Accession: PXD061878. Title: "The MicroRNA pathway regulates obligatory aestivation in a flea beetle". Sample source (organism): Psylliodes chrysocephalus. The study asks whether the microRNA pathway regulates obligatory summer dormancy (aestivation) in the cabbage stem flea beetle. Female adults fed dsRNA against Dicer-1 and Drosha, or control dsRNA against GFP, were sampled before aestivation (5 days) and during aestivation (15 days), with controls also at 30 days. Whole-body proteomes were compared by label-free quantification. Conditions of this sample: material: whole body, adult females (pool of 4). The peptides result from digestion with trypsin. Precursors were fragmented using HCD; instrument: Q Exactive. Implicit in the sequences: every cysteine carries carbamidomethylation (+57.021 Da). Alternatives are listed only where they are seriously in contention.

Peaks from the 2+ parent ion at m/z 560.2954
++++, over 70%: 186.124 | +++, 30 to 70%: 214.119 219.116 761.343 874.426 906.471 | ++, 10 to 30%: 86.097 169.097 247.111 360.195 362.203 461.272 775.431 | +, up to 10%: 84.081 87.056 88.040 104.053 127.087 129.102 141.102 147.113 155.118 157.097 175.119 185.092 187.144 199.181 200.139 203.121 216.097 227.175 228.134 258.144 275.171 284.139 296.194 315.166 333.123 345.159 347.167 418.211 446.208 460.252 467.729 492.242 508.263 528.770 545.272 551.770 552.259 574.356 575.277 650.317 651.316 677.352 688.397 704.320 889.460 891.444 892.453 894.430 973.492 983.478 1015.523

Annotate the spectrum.
84.081: K-NH3 immonium, 86.097: L/I immonium, 87.056: a(1), 104.053: M immonium, 129.102: y(1)-H2O, 147.113: y(1), 186.124: a(2), 200.139: internal NI-CO, 214.119: b(2), 216.097: internal SQ, 228.134: internal NI, 258.144: y(2)-NH3, 275.171: y(2), 315.166: internal SNI, 333.123: internal MSN, 345.159: b(3), 362.203: y(3), 446.208: internal MSNI, 461.272: y(4), 574.356: y(5), 688.397: y(6), 775.431: y(7), 906.471: y(8)

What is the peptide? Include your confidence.
NVMSNIVSQK 99%
Further peaks fit a co-eluting peptide: M[Oxidation]VLGEDIGDR, charge 2, m/z 560.77; its peaks: 175.119: y(1), 247.111: b(2), 347.167: y(3), 360.195: b(3), 460.252: y(4), 575.277: y(5), 704.320: y(6), 761.343: y(7), 874.426: y(8), 973.492: y(9)